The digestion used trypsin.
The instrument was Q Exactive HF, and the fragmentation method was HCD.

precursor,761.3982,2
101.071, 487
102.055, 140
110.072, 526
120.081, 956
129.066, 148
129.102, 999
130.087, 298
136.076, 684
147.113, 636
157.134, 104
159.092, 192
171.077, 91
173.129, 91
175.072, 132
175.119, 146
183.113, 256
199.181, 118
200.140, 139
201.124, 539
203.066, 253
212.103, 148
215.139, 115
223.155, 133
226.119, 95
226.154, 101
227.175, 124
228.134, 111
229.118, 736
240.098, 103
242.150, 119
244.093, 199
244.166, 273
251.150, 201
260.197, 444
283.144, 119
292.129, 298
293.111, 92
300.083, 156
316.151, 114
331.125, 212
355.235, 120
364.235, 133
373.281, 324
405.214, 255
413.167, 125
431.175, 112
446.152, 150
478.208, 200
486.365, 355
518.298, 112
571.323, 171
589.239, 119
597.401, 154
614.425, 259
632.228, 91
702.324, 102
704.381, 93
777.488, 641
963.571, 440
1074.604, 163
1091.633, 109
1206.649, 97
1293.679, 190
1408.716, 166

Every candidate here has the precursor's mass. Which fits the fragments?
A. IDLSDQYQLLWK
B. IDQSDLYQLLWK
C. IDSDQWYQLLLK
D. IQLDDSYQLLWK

Best fit: C

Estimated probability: 0.90
Fragment ions: 147.11 (y1+), 260.20 (y2+), 373.28 (y3+), 486.37 (y4+), 614.43 (y5+), 777.49 (y6+), 963.57 (y7+), 1091.63 (y8+), 1206.65 (y9+), 1293.68 (y10+), 1408.72 (y11+), 229.12 (b2+), 316.15 (b3+), 431.18 (b4+), 129.10 (y1-H2O+), 130.09 (y1-NH3+), 597.40 (y5-NH3+), 1074.60 (y8-NH3+), 413.17 (b4-H2O+), 201.12 (a2+), 175.07 (internal DS-CO), 199.18 (internal LL-CO), 203.07 (internal DS), 227.18 (internal LL), 242.15 (internal QL), 244.09 (internal DQ), 292.13 (internal YQ), 331.13 (internal SDQ), 355.24 (internal QLL), 405.21 (internal YQL), 446.15 (internal DSDQ), 478.21 (internal QWY), 518.30 (internal YQLL), 101.07 (imm Q), 136.08 (imm Y), 159.09 (imm W)